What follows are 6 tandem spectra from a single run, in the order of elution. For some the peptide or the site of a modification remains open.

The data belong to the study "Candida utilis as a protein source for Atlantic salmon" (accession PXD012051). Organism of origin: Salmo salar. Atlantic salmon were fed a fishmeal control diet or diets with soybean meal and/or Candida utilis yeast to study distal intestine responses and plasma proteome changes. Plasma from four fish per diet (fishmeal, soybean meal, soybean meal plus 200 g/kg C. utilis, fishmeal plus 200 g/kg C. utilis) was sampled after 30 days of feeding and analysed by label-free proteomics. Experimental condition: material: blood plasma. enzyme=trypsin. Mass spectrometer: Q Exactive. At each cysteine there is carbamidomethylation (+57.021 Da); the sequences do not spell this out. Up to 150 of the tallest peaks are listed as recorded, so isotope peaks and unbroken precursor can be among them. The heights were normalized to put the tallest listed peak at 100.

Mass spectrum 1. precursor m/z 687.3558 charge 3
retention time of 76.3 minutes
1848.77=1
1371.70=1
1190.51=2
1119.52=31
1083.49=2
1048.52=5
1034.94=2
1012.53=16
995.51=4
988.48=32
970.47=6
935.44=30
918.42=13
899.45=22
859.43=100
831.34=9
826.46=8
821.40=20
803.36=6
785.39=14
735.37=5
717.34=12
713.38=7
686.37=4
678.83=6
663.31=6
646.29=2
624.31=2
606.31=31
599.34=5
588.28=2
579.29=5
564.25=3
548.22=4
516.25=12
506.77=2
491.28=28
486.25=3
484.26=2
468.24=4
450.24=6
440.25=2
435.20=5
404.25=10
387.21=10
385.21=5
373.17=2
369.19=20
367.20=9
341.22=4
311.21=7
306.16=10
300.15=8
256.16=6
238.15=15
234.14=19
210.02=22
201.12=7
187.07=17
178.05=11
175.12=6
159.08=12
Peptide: GELEDKINLLNSQN(deam)SGISK, probability 99%
Formula: C86H146N24O34
Bond coverage: 10 of 18
Order taken from the database: G1-E2, E4-N8, S12-Q13, G16-I17, S18-K19
Assignments:
234.14	y2
404.25	y4
491.28	y5
606.31	y6
821.40	y8
935.44	y9
1048.52	y10
187.07	b2
300.15	b3
899.45	b8
1012.53	b9
506.77	b9^2
717.34	y7-NH3
918.42	y9-NH3
516.25	y10-NH3^2
1371.70	y13-NH3
995.51	b9-NH3
159.08	a2
201.12	internal IS
341.22	internal INL
373.17	internal EDK

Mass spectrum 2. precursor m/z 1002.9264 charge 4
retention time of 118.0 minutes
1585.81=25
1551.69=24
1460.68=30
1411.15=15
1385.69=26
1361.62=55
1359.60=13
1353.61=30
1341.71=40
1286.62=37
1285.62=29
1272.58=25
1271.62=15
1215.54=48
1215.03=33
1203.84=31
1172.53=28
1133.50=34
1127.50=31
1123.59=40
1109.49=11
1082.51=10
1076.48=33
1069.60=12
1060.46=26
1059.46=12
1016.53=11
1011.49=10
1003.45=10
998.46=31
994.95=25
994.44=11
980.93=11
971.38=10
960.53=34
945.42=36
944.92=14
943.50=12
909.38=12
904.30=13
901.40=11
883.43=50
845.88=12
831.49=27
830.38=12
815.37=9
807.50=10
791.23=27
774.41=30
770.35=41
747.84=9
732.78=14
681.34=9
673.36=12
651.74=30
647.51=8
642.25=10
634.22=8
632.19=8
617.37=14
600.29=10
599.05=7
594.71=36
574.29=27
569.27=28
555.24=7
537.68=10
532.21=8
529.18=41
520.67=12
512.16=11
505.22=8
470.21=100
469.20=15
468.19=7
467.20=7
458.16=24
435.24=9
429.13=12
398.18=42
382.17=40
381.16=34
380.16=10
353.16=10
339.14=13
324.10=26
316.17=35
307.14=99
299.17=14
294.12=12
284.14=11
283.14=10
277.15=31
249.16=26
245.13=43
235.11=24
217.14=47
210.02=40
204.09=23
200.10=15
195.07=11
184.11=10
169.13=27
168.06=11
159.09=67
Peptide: NPWSCDCHMLYLYDYVAEHGHMVEDLSNVYCK as its M+3 isotope, probability 99%
Formula: C175H249N45O54S5
Bond coverage: 17 of 31
Order taken from the database: N1-W3, S4-H8, L10-Y11, D14-Y15, A17-H19, H21-V23, S27-N28, C31-K32
Assignments:
307.14	y2
470.21	y3
569.27	y4
770.35	y6
883.43	y7
998.46	y8
1127.50	y9
747.84	y12^2
1551.69	y13
944.92	y16^2
994.44	y17^2
1133.50	y19^2
1215.03	y20^2
398.18	b3
529.18	b8^2
594.71	b9^2
732.78	b11^2
1109.49	y9-H2O
555.24	y9-H2O^2
195.07	b2-NH3
381.16	b3-NH3
467.20	b4-H2O
520.67	b8-NH3^2
642.25	b10-H2O^2
184.11	a2
429.13	internal CHM
159.09	imm W
945.42	y16^2 isotope
1215.54	y20^2 isotope

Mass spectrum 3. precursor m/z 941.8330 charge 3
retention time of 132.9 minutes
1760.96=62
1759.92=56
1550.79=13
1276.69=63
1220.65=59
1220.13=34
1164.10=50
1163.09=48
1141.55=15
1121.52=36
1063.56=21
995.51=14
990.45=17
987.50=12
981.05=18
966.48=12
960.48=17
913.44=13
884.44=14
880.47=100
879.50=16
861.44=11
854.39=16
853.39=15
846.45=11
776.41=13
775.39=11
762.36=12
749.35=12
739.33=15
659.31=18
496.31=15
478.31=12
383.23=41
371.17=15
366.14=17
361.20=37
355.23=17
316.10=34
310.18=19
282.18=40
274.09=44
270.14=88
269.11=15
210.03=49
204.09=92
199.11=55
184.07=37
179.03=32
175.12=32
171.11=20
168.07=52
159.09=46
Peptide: TPALLSDYSLPICLGPKDFTETLLR as its M+3 isotope, probability 90%
Formula: C128H206N30O39S
Bond coverage: 9 of 24
Order taken from the database: T1-P2, S6-Y8, S9-L10, P11-L14, G15-D18, F19-L24
Assignments:
175.12	y1
879.50	y7
1276.69	y11
880.47	y15^2
1163.09	y20^2
199.11	b2
270.14	b3
383.23	b4
496.31	b5
861.44	b8
478.31	b5-H2O
171.11	a2
355.23	a4
282.18	internal PAL
371.17	internal PIC

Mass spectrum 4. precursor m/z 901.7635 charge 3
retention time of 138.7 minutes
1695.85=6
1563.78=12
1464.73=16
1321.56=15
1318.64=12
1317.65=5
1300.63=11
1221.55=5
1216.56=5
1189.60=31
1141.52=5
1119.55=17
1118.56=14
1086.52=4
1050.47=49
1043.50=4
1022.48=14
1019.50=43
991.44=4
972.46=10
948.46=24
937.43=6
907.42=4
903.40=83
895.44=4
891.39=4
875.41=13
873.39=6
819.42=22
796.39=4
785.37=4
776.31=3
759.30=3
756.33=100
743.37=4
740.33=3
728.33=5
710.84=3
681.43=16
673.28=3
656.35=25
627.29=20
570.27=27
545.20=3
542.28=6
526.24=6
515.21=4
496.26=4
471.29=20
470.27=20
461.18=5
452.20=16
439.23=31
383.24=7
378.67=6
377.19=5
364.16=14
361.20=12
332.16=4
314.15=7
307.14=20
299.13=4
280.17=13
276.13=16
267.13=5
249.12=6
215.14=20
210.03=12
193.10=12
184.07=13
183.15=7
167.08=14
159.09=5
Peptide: GGGYGSTQSTIMVFQAVAEYWSHVK, probability 90%
Formula: C122H179N31O37S
Bond coverage: 11 of 24
Order taken from the database: G1-M12, H23-K25
Assignments:
383.24	y3
470.27	y4
656.35	y5
819.42	y6
948.46	y7
1019.50	y8
1118.56	y9
1189.60	y10
1317.65	y11
1464.73	y12
1563.78	y13
1300.63	y11-NH3
895.44	y15-H2O^2
461.18	b6-H2O
991.44	b11-H2O
1221.55	b13-H2O
159.09	imm W

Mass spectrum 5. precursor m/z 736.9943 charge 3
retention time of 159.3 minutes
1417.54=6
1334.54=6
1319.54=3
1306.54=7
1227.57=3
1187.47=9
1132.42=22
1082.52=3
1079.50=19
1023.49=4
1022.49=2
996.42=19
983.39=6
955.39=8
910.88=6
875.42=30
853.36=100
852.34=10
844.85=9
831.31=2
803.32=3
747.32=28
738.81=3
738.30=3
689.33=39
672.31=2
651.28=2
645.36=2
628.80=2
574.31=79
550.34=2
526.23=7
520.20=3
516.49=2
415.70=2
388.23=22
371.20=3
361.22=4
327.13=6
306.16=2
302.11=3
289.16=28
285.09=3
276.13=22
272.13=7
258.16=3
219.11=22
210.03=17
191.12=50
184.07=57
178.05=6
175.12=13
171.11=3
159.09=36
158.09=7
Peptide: AFGIDPDNMFGFWDWVGGR, carrying a sodium ion in place of a proton (+21.982 Da) at an undetermined site, probability 90%
Assignments:
175.12	y1
289.16	y3
388.23	y4
574.31	y5
689.33	y6
875.42	y7
1022.49	y8
1079.50	y9
853.36	y14^2
910.88	y15^2
219.11	b2
276.13	b3
852.34	b8
983.39	b9
1187.47	b11
1334.54	b12
158.09	y1-NH3
272.13	y3-NH3
672.31	y6-NH3
844.85	y14-NH3^2
371.20	b4-H2O
191.12	a2
955.39	a9
171.11	internal GI
302.11	internal WD
159.09	imm W

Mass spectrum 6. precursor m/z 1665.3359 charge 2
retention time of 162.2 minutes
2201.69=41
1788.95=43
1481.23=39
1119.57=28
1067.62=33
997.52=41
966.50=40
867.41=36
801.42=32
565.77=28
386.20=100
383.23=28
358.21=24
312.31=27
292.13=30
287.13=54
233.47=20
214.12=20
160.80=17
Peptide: ATNVLSDTTVAAMTYAGILQDQVYHILYQQ as its M+2 isotope, probability 60%
Assignments:
801.42	y6
1788.95	y15
287.13	b3
386.20	b4
1119.57	y19-NH3^2
358.21	a4
292.13	internal YAG